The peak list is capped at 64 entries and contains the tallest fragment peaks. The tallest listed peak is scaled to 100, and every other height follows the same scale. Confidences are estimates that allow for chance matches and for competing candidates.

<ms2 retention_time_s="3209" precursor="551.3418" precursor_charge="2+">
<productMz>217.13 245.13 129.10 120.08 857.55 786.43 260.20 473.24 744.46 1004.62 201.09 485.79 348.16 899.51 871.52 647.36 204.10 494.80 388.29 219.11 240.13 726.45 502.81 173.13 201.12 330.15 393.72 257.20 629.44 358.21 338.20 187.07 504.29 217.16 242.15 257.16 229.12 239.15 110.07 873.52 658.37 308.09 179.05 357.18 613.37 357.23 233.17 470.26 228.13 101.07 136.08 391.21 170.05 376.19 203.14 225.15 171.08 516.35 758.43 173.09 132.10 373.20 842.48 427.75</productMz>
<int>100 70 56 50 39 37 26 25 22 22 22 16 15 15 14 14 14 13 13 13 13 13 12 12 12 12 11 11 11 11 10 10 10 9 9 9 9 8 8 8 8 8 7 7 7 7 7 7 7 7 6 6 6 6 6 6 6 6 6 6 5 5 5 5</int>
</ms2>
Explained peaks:
imm(Q) 101.07
imm(F) 120.08
y1 132.10
internal LD-CO 201.12
a2 217.13
internal LD 229.12
internal IQ 242.15
b2 245.13
internal QK 257.16
internal KK 257.20
y2 260.20
internal DIQ 357.18
b3 358.21
internal FLD 376.19
y3 388.29
internal LDIQ 470.26
b4 473.24
b8^2 485.79
y8^2 502.81
y4 516.35
y5 629.44
y6-H2O 726.45
y6 744.46
b7 842.48
y7 857.55
y8 1004.62
Top candidate: PFLDIQKKL (prob. 99%)
PTMs: none
Cleavages seen: 8 of 8
Protein: NADH dehydrogenase [ubiquinone] iron-sulfur protein 5 (Ndufs5, Q99LY9)
Protein positions: 2-10
Protein's organism: Mus musculus

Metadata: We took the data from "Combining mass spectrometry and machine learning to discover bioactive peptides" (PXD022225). organism=Mus musculus. The sample: material: brain; strain: C57BL/KS; genotype: Lepr db/+; health: lean control; time: age 15 weeks. A protease was not used on the sample before the peptides were measured. For these spectra the fragmentation method was HCD.